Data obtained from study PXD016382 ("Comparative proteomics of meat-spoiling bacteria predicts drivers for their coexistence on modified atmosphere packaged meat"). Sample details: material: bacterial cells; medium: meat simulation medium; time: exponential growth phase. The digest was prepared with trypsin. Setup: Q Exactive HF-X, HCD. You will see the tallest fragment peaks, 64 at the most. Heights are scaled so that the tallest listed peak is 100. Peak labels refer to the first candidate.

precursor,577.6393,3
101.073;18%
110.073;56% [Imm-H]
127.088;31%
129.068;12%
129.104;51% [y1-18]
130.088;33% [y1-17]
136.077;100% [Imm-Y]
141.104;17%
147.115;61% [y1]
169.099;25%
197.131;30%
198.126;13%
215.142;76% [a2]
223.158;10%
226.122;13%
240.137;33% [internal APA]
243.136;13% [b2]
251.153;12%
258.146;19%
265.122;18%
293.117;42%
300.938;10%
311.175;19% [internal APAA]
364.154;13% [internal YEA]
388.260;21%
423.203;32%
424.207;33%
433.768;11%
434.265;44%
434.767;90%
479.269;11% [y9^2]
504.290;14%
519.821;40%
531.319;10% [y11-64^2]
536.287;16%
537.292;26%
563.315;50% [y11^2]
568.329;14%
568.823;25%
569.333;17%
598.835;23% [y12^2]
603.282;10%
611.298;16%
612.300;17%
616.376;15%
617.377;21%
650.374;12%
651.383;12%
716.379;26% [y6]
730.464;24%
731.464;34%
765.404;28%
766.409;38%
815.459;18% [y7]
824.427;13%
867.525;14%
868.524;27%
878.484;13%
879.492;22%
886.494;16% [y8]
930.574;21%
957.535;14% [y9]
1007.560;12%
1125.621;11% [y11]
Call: EIYEAPAAAVLM[+15.9949]TAHK
Confidence in the match: confident
Runners-up: nothing close
Mods: oxidation on M12; Molecular formula: C77H123N19O24S; Calculated monoisotopic mass: 1729.8709 Da; Mass error: +14.5 ppm; Matched intensity: 39%; Bonds covered: 8 of 15; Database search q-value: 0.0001; Species: Leuconostoc gasicomitatum